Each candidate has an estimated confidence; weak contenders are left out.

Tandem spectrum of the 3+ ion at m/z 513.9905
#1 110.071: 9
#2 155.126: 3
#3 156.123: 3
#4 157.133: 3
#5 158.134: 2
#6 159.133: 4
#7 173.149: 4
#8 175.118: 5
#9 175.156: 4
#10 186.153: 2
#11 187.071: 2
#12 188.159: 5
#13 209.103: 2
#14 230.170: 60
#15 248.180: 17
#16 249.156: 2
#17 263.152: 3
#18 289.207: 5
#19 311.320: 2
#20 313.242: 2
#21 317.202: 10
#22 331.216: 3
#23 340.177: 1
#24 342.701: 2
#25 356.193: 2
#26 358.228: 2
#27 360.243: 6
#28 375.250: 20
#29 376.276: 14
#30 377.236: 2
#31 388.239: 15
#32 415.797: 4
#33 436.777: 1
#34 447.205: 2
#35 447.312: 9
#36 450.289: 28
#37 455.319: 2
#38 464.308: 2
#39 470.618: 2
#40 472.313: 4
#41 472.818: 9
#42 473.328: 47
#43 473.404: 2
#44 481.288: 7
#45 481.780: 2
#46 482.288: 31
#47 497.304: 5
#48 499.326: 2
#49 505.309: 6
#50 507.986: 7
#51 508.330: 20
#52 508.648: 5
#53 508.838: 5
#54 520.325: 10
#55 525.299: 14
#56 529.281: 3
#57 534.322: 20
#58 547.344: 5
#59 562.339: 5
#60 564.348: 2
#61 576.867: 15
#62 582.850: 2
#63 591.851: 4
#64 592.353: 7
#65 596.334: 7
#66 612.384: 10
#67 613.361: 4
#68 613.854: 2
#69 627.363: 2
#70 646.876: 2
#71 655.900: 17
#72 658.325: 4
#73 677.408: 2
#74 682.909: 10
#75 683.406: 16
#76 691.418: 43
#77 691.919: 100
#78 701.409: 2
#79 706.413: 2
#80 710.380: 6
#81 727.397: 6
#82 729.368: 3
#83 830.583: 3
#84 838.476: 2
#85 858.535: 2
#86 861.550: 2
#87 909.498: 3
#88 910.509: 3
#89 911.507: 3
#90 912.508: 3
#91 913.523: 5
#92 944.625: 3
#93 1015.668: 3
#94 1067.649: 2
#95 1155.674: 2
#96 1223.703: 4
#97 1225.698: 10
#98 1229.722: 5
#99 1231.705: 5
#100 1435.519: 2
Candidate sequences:
  (+229.16)-SAHANK(+229.16)PK(+229.16) (prob. 99%)
PTMs: a TMT 6/10/11-plex tag on the N-terminus, a TMT 6/10/11-plex tag on K6 and a TMT 6/10/11-plex tag on K8 | Molecular formula: C60[13C]12H121N16[15N]3O17 | Calculated mass: 1538.9501 Da | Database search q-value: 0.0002 | Observed mass: 1538.950 Da | Residues the ladder does not order: none
Assignments:
cleaved tag 230.170
y2 473.328
b6++ 534.322
y5++ 508.330
y6++ 576.867
b2 388.239
b3 525.299
y1 376.276
b1 317.202
y7++ 612.384
y4++ 472.818
immonium H 110.071
p-H2O+++ 507.986
b4 596.334
b5 710.380
a2 360.243
a3 497.304
a1 289.207
y3++ 415.797
y5 1015.668
y4 944.625
b3++ 263.152
y3 830.583
b7++ 582.850
y4-NH3++ 464.308
y2-H2O 455.319

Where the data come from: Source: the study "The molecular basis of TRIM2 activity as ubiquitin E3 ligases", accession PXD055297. Species in the dataset: Homo sapiens and Mus musculus. Conditions of this sample: method: TMT isobaric labelling, high pH reversed-phase fractionation, nanoLC-MS/MS DDA; fraction: fraction 3. Proteins were proteolysed with trypsin. Precursors were fragmented using HCD.